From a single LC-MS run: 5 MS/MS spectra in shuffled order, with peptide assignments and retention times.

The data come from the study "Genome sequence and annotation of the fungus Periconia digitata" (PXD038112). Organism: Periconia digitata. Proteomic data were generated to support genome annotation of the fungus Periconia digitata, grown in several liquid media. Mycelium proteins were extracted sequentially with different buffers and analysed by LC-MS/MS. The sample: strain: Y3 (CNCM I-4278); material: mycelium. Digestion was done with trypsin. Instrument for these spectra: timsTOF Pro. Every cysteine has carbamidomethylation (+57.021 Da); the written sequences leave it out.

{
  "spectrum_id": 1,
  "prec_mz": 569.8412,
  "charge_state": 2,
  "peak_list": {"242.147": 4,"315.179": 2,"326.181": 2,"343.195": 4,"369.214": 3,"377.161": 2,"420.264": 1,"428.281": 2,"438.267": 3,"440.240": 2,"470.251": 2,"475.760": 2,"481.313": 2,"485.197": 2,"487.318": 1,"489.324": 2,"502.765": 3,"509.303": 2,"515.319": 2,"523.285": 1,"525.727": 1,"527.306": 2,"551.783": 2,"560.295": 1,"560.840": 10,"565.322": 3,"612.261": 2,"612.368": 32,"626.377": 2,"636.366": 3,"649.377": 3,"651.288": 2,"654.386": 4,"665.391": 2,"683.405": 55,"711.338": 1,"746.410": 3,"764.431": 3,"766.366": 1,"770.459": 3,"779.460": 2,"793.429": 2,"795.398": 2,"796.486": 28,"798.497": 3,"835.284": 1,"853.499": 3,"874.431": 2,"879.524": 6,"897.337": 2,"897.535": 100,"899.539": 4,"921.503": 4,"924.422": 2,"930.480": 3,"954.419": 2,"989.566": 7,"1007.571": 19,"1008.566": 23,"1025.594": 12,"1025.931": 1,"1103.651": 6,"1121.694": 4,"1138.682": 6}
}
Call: IQTIAPSLAPK [very strong]
Explained peaks: 242.147 is b2, 343.195 is b3, 369.214 is int(IAPS), 428.281 is y4, 438.267 is b4-H2O, 509.303 is b5-H2O, 515.319 is y5, 560.840 is p-H2O^2+, 612.368 is y6, 665.391 is y7-H2O, 683.405 is y7, 779.460 is y8-NH3, 796.486 is y8, 879.524 is y9-H2O, 897.535 is y9, 1008.566 is y10-NH3, 1025.594 is y10, 1138.682 is p
Recorded at 23.3 min

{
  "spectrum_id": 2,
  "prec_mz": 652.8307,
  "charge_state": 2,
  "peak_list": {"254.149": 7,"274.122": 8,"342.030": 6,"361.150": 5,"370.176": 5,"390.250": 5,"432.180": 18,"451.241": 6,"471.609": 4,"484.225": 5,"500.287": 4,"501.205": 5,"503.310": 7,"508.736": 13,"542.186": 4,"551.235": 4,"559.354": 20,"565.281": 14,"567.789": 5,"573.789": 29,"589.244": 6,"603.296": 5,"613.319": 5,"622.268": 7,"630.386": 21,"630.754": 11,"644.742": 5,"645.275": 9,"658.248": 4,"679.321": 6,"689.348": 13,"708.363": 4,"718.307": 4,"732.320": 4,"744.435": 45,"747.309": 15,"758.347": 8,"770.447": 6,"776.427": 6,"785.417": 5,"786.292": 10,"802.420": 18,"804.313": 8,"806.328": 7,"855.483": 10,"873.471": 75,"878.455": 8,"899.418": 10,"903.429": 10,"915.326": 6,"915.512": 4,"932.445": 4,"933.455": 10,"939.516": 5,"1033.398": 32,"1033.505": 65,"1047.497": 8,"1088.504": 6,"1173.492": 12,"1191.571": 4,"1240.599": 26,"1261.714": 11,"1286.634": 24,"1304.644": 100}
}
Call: ASLCENAGLLTR [very strong]
Explained peaks: 254.149 is b3-H2O, 361.150 is int(SLC), 432.180 is b4, 508.736 is y9-NH3^2+, 559.354 is y5, 565.281 is y10-NH3^2+, 573.789 is y10^2+, 630.386 is y6, 658.248 is b6-NH3, 744.435 is y7, 786.292 is b8-NH3, 855.483 is y8-H2O, 873.471 is y8, 1033.505 is y9
Recorded at 23.3 min

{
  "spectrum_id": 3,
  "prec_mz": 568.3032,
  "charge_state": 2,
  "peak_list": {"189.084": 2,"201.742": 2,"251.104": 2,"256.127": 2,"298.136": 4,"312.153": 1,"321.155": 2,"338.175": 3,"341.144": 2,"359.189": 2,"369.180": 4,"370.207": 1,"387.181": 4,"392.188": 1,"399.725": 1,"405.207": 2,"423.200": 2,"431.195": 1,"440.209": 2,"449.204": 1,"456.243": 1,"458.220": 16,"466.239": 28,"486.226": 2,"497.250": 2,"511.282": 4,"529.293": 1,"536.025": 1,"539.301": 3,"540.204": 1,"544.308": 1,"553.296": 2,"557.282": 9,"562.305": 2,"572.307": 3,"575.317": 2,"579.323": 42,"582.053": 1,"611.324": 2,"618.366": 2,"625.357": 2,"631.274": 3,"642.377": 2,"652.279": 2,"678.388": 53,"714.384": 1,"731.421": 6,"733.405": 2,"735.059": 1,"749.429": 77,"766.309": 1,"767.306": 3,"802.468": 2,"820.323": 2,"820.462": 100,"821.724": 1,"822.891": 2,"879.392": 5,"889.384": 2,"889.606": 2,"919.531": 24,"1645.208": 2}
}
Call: DTVAAVLGAYR [very strong]
Explained peaks: 189.084 is a2, 298.136 is b3-H2O, 321.155 is y2-NH3, 338.175 is y2, 359.189 is a4, 369.180 is b4-H2O, 387.181 is b4, 392.188 is y3-NH3, 440.209 is b5-H2O, 449.204 is y4-NH3, 458.220 is b5, 466.239 is y4, 529.293 is a6, 557.282 is b6, 562.305 is y5-NH3, 579.323 is y5, 678.388 is y6, 749.429 is y7, 820.462 is y8, 919.531 is y9
Recorded at 31.1 min

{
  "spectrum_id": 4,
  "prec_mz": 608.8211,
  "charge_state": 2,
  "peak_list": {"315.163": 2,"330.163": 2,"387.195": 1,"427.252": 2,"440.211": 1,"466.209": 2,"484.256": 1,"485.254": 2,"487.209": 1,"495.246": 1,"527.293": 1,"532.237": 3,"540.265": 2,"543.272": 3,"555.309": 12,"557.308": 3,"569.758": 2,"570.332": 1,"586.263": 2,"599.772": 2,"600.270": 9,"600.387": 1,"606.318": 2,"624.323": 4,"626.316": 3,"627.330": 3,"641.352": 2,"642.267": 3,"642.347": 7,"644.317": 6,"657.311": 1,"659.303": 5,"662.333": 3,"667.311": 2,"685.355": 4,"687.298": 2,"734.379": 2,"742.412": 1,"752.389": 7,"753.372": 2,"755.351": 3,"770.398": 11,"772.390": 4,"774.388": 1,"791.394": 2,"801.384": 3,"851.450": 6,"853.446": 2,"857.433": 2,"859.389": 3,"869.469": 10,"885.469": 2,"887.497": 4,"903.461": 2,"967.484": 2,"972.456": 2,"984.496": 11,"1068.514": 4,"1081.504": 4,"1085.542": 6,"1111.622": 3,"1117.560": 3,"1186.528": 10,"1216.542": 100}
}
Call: LAELQSQVDTL [very strong]
Explained peaks: 315.163 is int(SQV), 330.163 is y3-H2O, 427.252 is b4, 555.309 is b5, 624.323 is b6-H2O, 642.347 is b6, 644.317 is y6-H2O, 662.333 is y6, 752.389 is b7-H2O, 753.372 is b7-NH3, 770.398 is b7, 772.390 is y7-H2O, 851.450 is b8-H2O, 869.469 is b8, 885.469 is y8-H2O, 903.461 is y8, 984.496 is b9, 1068.514 is b10-NH3, 1085.542 is b10
Recorded at 31.6 min

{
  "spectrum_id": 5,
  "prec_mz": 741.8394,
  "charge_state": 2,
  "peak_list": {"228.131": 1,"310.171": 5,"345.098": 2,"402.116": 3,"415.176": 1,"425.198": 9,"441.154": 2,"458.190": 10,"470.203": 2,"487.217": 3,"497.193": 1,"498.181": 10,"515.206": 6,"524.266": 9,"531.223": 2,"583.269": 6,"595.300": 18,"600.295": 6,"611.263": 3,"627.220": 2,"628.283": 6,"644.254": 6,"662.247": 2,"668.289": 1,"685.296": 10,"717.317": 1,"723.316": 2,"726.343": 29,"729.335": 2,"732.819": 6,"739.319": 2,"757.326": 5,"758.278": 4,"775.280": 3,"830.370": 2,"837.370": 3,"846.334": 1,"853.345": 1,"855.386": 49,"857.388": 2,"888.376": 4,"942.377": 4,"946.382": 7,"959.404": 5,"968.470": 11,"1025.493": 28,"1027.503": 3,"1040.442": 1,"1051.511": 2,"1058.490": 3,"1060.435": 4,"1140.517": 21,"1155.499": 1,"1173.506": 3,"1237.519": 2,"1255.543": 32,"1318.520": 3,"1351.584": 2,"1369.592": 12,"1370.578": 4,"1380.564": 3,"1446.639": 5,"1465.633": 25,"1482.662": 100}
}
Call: INDDGLEMAVDYK [very strong]
Explained peaks: 228.131 is b2, 310.171 is y2, 425.198 is y3, 441.154 is b4-NH3, 458.190 is b4, 497.193 is b5-H2O, 498.181 is b5-NH3, 515.206 is b5, 524.266 is y4, 595.300 is y5, 600.295 is a6, 611.263 is b6-NH3, 628.283 is b6, 685.296 is y12^2+, 726.343 is y6, 729.335 is a7, 732.819 is p-H2O^2+, 739.319 is b7-H2O, 757.326 is b7, 837.370 is y7-H2O, 855.386 is y7, 888.376 is b8, 942.377 is b9-NH3, 959.404 is b9, 968.470 is y8, 1025.493 is y9, 1058.490 is b10, 1140.517 is y10, 1155.499 is b11-H2O, 1173.506 is b11, 1237.519 is y11-H2O, 1255.543 is y11, 1351.584 is y12-H2O, 1369.592 is y12, 1482.662 is p
Recorded at 29.1 min